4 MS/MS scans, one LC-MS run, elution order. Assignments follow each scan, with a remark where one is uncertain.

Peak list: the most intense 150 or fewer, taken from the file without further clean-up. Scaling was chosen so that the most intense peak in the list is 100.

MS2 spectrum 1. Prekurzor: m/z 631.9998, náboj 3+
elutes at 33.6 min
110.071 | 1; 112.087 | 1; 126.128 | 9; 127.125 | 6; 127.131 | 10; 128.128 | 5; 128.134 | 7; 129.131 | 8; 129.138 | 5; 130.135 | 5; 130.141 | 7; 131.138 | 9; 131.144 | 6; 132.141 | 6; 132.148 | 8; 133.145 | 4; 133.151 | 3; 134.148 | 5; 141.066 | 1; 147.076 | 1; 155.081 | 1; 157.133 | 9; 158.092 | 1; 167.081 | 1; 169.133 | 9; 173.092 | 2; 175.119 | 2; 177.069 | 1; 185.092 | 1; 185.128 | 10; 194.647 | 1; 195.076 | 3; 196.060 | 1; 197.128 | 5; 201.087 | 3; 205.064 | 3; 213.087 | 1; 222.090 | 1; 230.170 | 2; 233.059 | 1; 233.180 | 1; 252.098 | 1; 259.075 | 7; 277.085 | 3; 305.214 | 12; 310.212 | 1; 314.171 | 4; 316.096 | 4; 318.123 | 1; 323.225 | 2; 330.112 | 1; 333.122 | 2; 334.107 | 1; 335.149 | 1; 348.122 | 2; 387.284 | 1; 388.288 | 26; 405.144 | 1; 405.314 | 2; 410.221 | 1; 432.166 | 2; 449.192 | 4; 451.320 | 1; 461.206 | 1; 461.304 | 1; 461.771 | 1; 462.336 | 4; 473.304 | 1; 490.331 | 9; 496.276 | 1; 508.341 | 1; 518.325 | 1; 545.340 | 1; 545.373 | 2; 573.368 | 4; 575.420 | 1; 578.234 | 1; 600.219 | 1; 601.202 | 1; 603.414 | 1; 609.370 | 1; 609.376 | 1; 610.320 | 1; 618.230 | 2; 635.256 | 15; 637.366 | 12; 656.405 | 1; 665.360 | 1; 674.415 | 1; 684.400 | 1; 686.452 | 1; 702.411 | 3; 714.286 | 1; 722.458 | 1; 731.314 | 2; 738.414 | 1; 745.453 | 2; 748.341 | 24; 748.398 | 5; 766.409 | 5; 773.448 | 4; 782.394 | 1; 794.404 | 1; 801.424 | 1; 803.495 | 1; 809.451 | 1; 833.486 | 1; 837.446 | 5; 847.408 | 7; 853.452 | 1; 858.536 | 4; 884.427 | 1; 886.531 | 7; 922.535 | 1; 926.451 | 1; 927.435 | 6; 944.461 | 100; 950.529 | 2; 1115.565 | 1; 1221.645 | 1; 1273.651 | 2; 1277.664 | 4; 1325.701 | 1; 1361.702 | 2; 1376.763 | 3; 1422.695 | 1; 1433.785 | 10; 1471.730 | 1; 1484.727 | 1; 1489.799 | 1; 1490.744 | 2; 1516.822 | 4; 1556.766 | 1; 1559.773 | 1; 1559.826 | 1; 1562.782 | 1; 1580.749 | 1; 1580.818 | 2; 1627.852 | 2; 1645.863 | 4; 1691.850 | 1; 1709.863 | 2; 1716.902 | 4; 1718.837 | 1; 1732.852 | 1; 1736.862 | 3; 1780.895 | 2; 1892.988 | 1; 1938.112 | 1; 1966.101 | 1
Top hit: IAEM[Oxidation]GK[TMTpro]PVLGENC[Carbamidomethyl]R (0.99)
Precursor mass error: +0.1 ppm | Explained intensity: 76% | Bonds covered: 13 of 13
Peak labels:
y8 944.46
y6 748.34
y5 635.26
int. M[Oxidation]GK[TMTpro] 637.37
intact tag 305.21
y10 1433.79
reporter 127.13
b2 185.13
reporter 126.13
reporter 131.14
a2 157.13
int. GK[TMTpro] 490.33
int. PV-CO 169.13
reporter 129.13
reporter 132.15
y7 847.41
reporter 130.14
reporter 128.13
b6-CH4SO 886.53
int. EM[Oxidation]-H2O 259.08
reporter 131.14
reporter 132.14
reporter 127.13
y8-NH3 927.44
reporter 130.14
int. PV 197.13
int. EM[Oxidation]GK[TMTpro] 766.41
reporter 129.14
reporter 128.13
reporter 134.15
int. GK[TMTpro]-CO 462.34
y11-CH4SO 1516.82
y12-CH4SO 1645.86
int. EM[Oxidation]G-H2O 316.10
y13-CH4SO 1716.90
y3 449.19
b3 314.17
reporter 133.15
y9 1376.76
int. AE 201.09
reporter 133.15
int. M[Oxidation]G 205.06
int. EM[Oxidation] 277.09
y1 175.12
b6 950.53
y11 1580.82
y6-NH3 731.31
y13 1780.90
int. AE-CO 173.09
y12 1709.86
y3-NH3 432.17
int. AEM[Oxidation] 348.12
y5-NH3 618.23
y8-H2O 926.45
y2-NH3 318.12
int. PVL 310.21
y4 578.23
y2 335.15
y1-NH3 158.09
int. AEM[Oxidation]G 405.14
int. AEM[Oxidation]-H2O 330.11
int. PVLGE 496.28
b4 461.21
int. GK[TMTpro]PV 686.45
a6 922.54
int. EM[Oxidation]G 334.11
int. PVLGEN 610.32
y11-NH3^2 782.39
imm R-NH3 112.09
int. M[Oxidation]G-CO 177.07
y12-H2O 1691.85

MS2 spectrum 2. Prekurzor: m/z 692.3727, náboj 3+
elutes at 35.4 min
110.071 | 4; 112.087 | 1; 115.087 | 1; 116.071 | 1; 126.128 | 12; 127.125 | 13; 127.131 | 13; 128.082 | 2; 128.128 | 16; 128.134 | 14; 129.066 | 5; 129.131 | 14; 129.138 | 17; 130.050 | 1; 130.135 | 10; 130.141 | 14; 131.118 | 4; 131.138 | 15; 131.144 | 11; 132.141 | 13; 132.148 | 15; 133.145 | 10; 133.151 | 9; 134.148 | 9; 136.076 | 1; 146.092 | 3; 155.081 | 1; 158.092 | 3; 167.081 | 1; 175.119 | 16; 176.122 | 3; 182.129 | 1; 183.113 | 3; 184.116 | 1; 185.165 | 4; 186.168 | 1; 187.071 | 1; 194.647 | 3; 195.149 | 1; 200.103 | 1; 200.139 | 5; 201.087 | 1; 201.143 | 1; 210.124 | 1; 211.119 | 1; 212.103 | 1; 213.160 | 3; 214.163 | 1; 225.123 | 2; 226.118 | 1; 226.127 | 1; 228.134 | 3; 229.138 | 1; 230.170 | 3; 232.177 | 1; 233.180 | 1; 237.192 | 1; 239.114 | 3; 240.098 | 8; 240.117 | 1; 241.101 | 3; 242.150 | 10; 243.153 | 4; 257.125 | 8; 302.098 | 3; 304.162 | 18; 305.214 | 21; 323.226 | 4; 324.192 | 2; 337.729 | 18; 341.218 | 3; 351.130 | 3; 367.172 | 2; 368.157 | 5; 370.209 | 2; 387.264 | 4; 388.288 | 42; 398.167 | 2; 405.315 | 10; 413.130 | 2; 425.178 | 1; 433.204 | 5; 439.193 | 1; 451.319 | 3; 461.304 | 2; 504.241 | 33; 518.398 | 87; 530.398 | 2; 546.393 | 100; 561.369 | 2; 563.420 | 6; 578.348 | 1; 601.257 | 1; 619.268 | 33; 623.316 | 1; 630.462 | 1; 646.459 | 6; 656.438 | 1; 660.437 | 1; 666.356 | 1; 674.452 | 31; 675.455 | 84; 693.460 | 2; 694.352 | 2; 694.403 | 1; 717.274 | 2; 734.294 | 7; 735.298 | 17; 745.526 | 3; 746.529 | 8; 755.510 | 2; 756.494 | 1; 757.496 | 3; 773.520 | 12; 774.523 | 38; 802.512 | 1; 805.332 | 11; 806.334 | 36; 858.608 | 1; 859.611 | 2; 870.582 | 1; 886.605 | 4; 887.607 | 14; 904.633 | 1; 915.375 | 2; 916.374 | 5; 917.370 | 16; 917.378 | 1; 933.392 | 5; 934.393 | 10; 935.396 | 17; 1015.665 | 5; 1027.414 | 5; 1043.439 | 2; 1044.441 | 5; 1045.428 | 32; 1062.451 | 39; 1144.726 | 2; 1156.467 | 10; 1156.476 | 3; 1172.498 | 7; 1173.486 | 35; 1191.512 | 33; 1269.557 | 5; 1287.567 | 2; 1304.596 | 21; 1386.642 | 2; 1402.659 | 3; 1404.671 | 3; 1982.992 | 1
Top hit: K[TMTpro]IQVLQQQADDAEER (0.95)
Precursor mass error: -0.8 ppm | Explained intensity: 53% | Bonds covered: 12 of 14
Peak labels:
b2 546.39
a2 518.40
y4 504.24
y5 619.27
b3 674.45
intact tag 305.21
y2 304.16
b3^2 337.73
reporter 129.14
reporter 128.13
y1 175.12
reporter 132.15
reporter 131.14
reporter 128.13
reporter 129.13
reporter 130.14
reporter 132.14
reporter 127.13
reporter 127.13
b4 773.52
reporter 126.13
reporter 131.14
y7 805.33
reporter 130.14
int. IQ 242.15
reporter 133.15
a1 405.32
reporter 134.15
reporter 133.15
int. QQ 257.13
y6 734.29
a3 646.46
y8 933.39
int. QV-CO 200.14
y3 433.20
b4^2 387.26
b5 886.61
int. VL-CO 185.17
int. IQ M+1 243.15
int. IQV 341.22
a4 745.53
int. ADD 302.10
int. VL 213.16
y1 M+1 176.12
int. QV 228.13
y1-NH3 158.09
y6-NH3 717.27
y8-H2O 915.38
int. LQQ 370.21
b4-H2O 755.51
y9-H2O 1043.44
int. AE 201.09
b4-NH3 756.49
y5-H2O 601.26
imm R-NH3 112.09
int. AD 187.07
int. QV-CO M+1 201.14
b3-H2O 656.44
int. VL-CO M+1 186.17
int. QV M+1 229.14
a5 858.61
int. QA 200.10
int. VL M+1 214.16

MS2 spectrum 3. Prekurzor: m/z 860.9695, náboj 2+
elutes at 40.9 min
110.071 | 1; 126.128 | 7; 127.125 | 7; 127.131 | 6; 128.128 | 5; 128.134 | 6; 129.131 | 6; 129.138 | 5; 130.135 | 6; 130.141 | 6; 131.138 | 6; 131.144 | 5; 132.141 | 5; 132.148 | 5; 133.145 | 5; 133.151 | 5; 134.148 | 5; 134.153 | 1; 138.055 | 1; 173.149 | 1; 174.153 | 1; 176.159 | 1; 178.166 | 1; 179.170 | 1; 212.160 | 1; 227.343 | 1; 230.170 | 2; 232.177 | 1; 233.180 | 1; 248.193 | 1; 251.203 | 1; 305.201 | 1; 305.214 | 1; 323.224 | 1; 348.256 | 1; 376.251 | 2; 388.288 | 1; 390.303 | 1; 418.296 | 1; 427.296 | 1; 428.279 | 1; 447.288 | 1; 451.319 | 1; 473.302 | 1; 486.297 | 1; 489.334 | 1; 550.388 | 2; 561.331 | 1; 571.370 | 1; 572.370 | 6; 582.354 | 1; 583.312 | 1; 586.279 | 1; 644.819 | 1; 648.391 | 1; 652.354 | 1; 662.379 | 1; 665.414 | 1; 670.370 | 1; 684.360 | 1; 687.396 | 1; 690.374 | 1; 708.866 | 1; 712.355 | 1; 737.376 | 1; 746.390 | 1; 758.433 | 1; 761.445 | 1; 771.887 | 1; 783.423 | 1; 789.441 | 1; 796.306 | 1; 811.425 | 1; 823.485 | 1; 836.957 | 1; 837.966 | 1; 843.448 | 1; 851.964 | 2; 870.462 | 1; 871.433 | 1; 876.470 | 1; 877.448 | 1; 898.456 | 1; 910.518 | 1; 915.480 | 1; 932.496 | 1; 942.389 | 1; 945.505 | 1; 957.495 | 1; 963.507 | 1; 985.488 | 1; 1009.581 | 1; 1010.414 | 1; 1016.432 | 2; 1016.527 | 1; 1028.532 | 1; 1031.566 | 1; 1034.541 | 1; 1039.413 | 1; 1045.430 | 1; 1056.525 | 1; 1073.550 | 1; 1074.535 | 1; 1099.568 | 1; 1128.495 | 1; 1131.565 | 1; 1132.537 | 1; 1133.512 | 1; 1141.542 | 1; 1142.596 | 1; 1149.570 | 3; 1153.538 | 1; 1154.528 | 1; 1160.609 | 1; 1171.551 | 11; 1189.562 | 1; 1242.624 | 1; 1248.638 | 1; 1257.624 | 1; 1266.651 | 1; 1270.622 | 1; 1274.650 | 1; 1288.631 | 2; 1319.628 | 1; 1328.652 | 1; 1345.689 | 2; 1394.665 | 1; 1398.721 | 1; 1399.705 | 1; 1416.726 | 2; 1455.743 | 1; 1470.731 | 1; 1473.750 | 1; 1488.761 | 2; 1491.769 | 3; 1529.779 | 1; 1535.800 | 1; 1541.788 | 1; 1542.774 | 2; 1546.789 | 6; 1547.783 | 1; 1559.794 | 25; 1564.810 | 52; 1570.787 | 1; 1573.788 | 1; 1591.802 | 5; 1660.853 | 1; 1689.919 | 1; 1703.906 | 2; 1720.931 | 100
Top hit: unidentified

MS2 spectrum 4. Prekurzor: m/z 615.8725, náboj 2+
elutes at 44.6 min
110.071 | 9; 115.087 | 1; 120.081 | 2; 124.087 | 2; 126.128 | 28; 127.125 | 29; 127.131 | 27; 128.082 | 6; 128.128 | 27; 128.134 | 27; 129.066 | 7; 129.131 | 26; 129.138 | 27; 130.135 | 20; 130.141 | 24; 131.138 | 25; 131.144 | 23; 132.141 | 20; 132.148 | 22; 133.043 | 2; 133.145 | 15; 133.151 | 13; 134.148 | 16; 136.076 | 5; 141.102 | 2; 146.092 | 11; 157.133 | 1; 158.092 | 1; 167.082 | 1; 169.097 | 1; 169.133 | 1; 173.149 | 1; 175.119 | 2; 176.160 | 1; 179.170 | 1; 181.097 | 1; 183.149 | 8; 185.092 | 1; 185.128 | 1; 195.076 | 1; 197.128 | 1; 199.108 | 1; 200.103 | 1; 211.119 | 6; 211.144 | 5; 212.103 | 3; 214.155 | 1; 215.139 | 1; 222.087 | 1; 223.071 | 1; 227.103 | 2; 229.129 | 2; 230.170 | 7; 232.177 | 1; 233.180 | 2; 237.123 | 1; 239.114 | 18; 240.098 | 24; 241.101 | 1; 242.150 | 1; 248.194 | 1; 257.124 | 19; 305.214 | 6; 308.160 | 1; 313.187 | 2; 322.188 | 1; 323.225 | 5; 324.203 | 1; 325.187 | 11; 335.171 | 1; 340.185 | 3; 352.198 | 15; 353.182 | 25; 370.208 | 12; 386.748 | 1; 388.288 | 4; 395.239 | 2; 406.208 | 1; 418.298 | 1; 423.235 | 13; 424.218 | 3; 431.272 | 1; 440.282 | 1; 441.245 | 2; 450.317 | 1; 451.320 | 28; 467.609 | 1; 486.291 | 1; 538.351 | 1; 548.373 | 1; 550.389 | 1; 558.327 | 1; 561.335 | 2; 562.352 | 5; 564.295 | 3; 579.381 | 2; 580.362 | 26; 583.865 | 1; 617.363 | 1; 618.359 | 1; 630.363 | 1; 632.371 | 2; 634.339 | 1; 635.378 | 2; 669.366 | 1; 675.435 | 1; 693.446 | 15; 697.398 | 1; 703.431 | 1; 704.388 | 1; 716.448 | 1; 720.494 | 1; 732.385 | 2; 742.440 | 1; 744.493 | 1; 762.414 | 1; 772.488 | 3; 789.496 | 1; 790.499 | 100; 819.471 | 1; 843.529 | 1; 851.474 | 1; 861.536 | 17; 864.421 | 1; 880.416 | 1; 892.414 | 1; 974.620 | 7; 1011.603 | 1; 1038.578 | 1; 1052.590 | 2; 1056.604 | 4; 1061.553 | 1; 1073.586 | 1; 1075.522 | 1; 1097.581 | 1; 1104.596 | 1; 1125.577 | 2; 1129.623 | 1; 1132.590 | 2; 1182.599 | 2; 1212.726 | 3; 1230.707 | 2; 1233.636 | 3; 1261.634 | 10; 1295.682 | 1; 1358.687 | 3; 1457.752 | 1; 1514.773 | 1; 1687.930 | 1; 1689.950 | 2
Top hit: QQLAPLEK[TMTpro] (0.99)
Precursor mass error: +0.0 ppm | Explained intensity: 80% | Bonds covered: 6 of 7
Peak labels:
y4 790.50
reporter 127.13
reporter 126.13
y1 451.32
reporter 127.13
reporter 128.13
reporter 128.13
reporter 129.14
reporter 129.13
y2 580.36
b3-NH3 353.18
reporter 131.14
b2-NH3 240.10
reporter 130.14
reporter 131.14
reporter 132.15
reporter 130.14
reporter 132.14
b2 257.12
b2-H2O 239.11
y5 861.54
reporter 134.15
y3 693.45
b3-H2O 352.20
reporter 133.15
b4-H2O 423.24
reporter 133.15
b3 370.21
int. PL-CO 183.15
y6 974.62
intact tag 305.21
int. PL 211.14
y2-H2O 562.35
int. PLE 340.19
y4-H2O 772.49
b4-NH3 424.22
b4 441.25
int. QLA 313.19
a2 229.13
int. AP-CO 141.10
int. AP 169.10
int. QL 242.15
b7-H2O 762.41
y4-H2O^2 386.75
int. QL-CO 214.16
y5^2 431.27
int. LA-CO 157.13
y5-H2O 843.53
y3-H2O 675.44
b2-NH3 M+1 241.10
int. LA 185.13

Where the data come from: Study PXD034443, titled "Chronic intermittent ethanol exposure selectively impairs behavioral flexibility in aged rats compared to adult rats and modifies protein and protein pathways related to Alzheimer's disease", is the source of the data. Taxon: Rattus norvegicus. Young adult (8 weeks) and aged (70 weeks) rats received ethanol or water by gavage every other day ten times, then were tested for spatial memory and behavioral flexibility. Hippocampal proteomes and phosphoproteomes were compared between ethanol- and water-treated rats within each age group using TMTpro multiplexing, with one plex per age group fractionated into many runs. Sample details: material: hippocampus; time: young adult (8 weeks old at start); tmt mix: ethanol gavage and water gavage rats; fraction: 18. Protease: trypsin. MS used: Q Exactive HF.